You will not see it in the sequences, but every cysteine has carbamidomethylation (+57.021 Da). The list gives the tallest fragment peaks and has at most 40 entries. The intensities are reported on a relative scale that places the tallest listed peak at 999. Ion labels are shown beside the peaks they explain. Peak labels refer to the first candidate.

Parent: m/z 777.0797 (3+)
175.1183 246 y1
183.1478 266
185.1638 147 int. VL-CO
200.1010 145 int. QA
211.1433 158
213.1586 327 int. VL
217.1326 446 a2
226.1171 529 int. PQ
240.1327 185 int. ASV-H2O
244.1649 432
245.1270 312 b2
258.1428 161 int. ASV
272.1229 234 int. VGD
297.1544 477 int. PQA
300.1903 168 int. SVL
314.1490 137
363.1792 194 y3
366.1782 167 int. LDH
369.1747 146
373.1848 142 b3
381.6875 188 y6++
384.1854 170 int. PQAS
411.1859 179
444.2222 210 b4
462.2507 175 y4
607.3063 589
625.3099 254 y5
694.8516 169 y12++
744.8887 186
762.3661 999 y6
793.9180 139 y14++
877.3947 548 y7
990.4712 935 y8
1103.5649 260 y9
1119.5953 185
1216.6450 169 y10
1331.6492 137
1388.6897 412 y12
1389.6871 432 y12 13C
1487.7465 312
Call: FPQASVLVVGDLILDHYVMGR 99%
Precursor error: -5.5 ppm | Matched intensity: 77% | Cleavages seen: 14 of 20 | Protein: D-beta-D-heptose 7-phosphate kinase, domain I of bifunctional protein HldE (rfaEa, A0A0K2GFG7) | Organism: Nitrospira moscoviensis | Order not shown by the fragments: F1-P2, S5-L7, G10-D11, M19-G20

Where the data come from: The analysed material came from Nitrospira moscoviensis. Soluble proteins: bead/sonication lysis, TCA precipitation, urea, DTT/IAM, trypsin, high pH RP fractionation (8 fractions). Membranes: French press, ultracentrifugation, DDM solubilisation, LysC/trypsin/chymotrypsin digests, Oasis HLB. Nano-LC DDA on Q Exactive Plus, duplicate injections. The digestion used trypsin.